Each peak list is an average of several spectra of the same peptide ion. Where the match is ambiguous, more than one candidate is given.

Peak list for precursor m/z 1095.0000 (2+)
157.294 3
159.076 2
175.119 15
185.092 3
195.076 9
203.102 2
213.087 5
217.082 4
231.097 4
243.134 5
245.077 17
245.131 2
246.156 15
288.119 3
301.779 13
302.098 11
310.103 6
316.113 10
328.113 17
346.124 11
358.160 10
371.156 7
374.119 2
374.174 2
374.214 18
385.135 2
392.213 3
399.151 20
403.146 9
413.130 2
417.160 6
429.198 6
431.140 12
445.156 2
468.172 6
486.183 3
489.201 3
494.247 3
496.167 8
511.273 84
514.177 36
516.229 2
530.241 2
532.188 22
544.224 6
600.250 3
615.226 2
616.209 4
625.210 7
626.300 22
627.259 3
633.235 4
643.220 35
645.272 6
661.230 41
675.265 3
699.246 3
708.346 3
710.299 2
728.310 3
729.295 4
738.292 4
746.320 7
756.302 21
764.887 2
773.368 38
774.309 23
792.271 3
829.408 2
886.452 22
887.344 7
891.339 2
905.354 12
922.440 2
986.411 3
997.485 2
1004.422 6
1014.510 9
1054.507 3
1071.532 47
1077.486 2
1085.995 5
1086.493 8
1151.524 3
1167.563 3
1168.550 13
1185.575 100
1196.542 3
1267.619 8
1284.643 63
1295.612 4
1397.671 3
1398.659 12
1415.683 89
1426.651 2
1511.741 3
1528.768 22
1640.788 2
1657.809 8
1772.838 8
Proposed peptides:
#1 ETDADEIMVNGQIFDHQAR (confident)
Formula: C91H141N27O34S
Calculated monoisotopic mass: 2187.9855 Da
Intensity explained: 86%
Cleavages seen: 17 of 18
Residues whose order the peaks leave open: E1-T2
Fragment annotation: 1185.575 is y10+; 1415.683 is y12+; 511.273 is y4+; 1284.643 is y11+; 1071.532 is y9+; 661.230 is b6+; 773.368 is y6+; 514.177 is b5-H2O+; 643.220 is b6-H2O+; 774.309 is b7+; 626.300 is y5+; 1528.768 is y13+; 886.452 is y7+; 532.188 is b5+; 756.302 is b7-H2O+; 399.151 is b4-H2O+; 374.214 is y3+; 328.113 is b3-H2O+; 245.077 is internal-DE; 246.156 is y2+; 175.119 is y1+; 1168.550 is y10-NH3+; 905.354 is b8+; 431.140 is internal-DADE; 346.124 is b3+; 302.098 is internal-DAD; 358.160 is internal-DEI; 316.113 is internal-ADE; 403.146 is internal-TDAD; 1014.510 is y8+; 1657.809 is y14+; 1267.619 is y11-NH3+; 1772.838 is y15+; 1086.493 is p-NH3++; 746.320 is a7+; 887.344 is b8-H2O+; 417.160 is b4+; 429.198 is internal-ADEI; 1004.422 is b9+; 213.087 is b2-H2O+; 243.134 is internal-EI; 1085.995 is p-H2O++; 633.235 is a6+; 217.082 is internal-TD; 231.097 is b2+; 1054.507 is y9-NH3+; 1511.741 is y13-NH3+; 986.411 is b9-H2O+; 1397.671 is y12-H2O+; 708.346 is y12++; 1167.563 is y10-H2O+; 489.201 is internal-DEIM; 288.119 is internal-TDA; 494.247 is y4-NH3+; 374.174 is internal-EIM; 997.485 is y8-NH3+; 764.887 is y13++; 922.440 is y16++; 1640.788 is y14-NH3+; 829.408 is y14++; 203.102 is a2+; 245.131 is internal-IM

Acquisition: The specimen is from Escherichia coli. For these spectra the fragmentation method was HCD.